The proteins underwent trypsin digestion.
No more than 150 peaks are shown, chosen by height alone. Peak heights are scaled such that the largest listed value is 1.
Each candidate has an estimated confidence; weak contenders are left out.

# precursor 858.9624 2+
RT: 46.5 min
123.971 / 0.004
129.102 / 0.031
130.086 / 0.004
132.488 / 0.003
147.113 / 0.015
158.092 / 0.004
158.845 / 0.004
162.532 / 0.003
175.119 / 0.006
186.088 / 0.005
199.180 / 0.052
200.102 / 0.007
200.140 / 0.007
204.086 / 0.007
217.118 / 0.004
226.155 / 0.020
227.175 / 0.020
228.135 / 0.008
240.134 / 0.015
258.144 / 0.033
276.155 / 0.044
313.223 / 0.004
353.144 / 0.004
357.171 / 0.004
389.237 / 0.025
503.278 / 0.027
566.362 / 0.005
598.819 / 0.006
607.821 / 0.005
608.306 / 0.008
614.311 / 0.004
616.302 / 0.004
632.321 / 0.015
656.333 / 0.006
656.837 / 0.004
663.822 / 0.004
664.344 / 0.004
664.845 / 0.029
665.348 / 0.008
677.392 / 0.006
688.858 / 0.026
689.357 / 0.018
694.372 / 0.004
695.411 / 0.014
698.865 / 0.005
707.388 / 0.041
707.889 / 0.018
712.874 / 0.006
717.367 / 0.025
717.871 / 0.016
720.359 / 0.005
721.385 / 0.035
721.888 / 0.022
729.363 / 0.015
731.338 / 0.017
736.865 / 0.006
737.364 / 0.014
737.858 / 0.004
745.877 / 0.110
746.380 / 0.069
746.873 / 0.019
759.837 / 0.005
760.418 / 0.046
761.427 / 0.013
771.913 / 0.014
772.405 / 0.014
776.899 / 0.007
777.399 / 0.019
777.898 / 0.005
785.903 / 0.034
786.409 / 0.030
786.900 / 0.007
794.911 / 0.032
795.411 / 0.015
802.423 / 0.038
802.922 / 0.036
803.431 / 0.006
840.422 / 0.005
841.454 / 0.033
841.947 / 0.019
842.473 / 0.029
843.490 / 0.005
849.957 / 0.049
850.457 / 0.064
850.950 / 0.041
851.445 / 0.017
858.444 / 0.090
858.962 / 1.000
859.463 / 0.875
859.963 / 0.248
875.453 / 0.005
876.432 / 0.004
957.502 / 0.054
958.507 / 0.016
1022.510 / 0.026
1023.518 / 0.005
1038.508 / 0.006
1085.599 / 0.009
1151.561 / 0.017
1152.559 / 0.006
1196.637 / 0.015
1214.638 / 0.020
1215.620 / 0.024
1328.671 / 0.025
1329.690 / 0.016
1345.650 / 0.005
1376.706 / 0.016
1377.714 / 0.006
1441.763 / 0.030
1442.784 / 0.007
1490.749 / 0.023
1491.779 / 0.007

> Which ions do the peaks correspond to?
- y(1) +K, 147.11
- y(2) +E, 276.16
- y(3) +I, 389.24
- y(4) +N, 503.28
- y(5) +E, 632.32
- y(6) +K, 760.42
- y(7) +D, 875.45
- y(8) +F, 1022.51
- y(9) +E, 1151.56
- y(11) +PK, 1376.71
- y(11) 2+, 688.86
- y(12) 2+ +G, 717.37
- y(13) +G, 1490.75
- y(13) 2+, 745.88
- y(14) 2+ +L, 802.42
- b(2) +LL, 227.18
- b(6), 566.36
- b(7) +E, 695.41
- b(8) +F, 842.47
- b(9) +D, 957.50
- b(10) +K, 1085.60
- b(11) +E, 1214.64
- b(11) 2+, 607.82
- b(12) +N, 1328.67
- b(12) 2+, 664.85
- b(13) +I, 1441.76
- b(13) 2+, 721.39
- b(14) 2+ +E, 785.90
- y(1)-H2O, 129.10
- y(1)-NH3, 130.09
- y(2)-H2O, 258.14
- y(5)-H2O, 614.31
- y(13)-H2O 2+, 736.87
- y(13)-NH3 2+, 737.36
- b(7)-H2O, 677.39
- b(11)-H2O, 1196.64
- b(11)-H2O 2+, 598.82
- b(12)-NH3 2+, 656.33
- b(13)-NH3 2+, 712.87
- b(14)-H2O 2+, 776.90
- b(14)-NH3 2+, 777.40
- a(2), 199.18
- prec-H2O 2+, 849.96
- prec-NH3 2+, 850.46
- prec 2+, 858.96
- int(NI-CO), 200.14
- int(PK), 226.16
- int(NI), 228.14
- b(12)-NH3 2+ 13C, 656.84
- b(12) 2+ 13C, 665.35
- y(11) 2+ 13C, 689.36
- y(12) 2+ 13C, 717.87
- b(13) 2+ 13C, 721.89
- y(13) 2+ 13C, 746.38
- y(6) 13C, 761.43
- b(14)-NH3 2+ 13C, 777.90
- b(14) 2+ 13C, 786.41
- y(14) 2+ 13C, 802.92
- y(14) 2+ 13C2, 803.43
- prec 2+ 13C, 859.46
- prec 2+ 13C2, 859.96
- b(9) 13C, 958.51
- y(8) 13C, 1023.52
- y(9) 13C, 1152.56
- y(11) 13C, 1377.71

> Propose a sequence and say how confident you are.
LLGGPKEFDKENIEK
ID confidence: 0.99

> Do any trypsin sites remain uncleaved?
2, C-terminal to K6 and K10.

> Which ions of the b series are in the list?
b2, b6, b7, b8, b9, b10, b11, b12, b13 and b14.

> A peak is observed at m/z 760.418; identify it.
The ion y(6) gives the peak at m/z 760.418; it corresponds to the last 6 residues (KENIEK), charge 1+.